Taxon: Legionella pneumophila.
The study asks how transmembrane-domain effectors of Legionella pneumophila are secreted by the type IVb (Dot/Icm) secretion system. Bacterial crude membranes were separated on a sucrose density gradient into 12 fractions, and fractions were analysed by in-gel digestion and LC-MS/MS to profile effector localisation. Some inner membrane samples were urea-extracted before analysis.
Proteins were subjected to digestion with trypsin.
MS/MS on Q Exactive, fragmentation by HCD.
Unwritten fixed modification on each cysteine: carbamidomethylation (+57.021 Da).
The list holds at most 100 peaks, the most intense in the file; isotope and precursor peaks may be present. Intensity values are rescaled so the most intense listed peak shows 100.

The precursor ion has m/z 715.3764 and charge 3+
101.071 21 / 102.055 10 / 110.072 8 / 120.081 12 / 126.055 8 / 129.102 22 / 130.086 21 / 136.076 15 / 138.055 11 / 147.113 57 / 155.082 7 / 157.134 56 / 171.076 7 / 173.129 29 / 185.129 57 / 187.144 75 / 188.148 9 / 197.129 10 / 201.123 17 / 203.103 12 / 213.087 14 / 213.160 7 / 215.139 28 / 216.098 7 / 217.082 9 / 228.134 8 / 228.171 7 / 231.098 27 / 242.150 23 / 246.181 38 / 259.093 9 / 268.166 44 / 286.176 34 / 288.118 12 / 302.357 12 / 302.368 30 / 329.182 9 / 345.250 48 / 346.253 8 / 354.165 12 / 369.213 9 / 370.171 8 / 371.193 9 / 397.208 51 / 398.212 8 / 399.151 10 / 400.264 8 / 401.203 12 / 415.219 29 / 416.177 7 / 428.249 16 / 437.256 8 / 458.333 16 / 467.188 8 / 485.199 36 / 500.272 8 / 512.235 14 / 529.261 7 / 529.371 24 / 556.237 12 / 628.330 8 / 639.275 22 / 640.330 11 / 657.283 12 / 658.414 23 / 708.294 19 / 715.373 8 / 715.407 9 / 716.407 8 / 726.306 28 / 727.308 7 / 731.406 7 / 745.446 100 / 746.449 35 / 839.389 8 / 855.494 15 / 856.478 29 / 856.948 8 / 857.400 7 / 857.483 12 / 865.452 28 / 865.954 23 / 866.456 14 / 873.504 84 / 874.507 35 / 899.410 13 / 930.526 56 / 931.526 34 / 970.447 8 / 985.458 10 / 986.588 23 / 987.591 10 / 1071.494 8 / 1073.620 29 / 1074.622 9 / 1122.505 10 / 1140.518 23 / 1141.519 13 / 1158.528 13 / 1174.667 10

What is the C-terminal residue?
K, lysine.

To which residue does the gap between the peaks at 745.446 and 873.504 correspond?
A residue mass of 128.059, that of glutamine (Q), matches the observed gap of 128.058.

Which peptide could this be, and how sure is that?
ALTEPGAGSDATSIQSEAIVVK
How sure: almost certain, 99%

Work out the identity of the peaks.
mz,ion
745.446,y7+
873.504,y8+
187.144,LT-CO internal
185.129,b2+
147.113,y1+
157.134,a2+
397.208,b4-H2O+
345.250,y3+
268.166,b3-H2O+
246.181,y2+
485.199,PGAGSD internal
746.449,y7+ isotope
874.507,y8+ isotope
286.176,b3+
415.219,b4+
856.478,y8-NH3+
1073.620,y10+
173.129,y3++
865.452,y18++
215.139,LT internal
231.098,TE internal
529.371,y5+
986.588,y9+
242.150,IQ internal
1140.518,b13-H2O+
658.414,y6+
865.954,y18++ isotope
129.102,y1-H2O+
101.071,imm Q
130.086,y1-NH3+
201.123,SI internal
428.249,y8-H2O++
458.333,y4+
855.494,y8-H2O+
866.456,y18++ 2nd isotope
213.087,TE-H2O internal
1158.528,b13+
899.410,b10+
1141.519,b13-H2O+ isotope
857.483,y8-NH3+ isotope
288.118,DAT internal
203.103,TE-CO internal
401.203,SEAI internal
640.330,b7+
1174.667,y11+
197.129,LT-H2O internal
987.591,y9+ isotope
102.055,imm E
1074.622,y10+ isotope
188.148,LT-CO internal isotope
217.082,SE internal
329.182,SIQ internal
970.447,b11+
346.253,y3+ isotope
398.212,b4-H2O+ isotope
715.373,precursor+++
437.256,y8++
370.171,PGAGS internal
1071.494,b12+
216.098,QS internal
155.082,PG internal
416.177,QSEA internal
213.160,IV internal
228.171,y2-H2O+

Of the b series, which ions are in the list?
b2, b3, b4, b7, b10, b11, b12 and b13.

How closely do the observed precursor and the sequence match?
+3.0 ppm, based on a calculated m/z of 715.3742.

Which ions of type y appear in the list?
y1, y2, y3, y4, y5, y6, y7, y8, y9, y10, y11 and y18.

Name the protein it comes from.
Acyl-coenzyme A dehydrogenase (C3928_02155, A0A2S6F714), residues 240 to 261 (not unique: other genes encoding it, 4).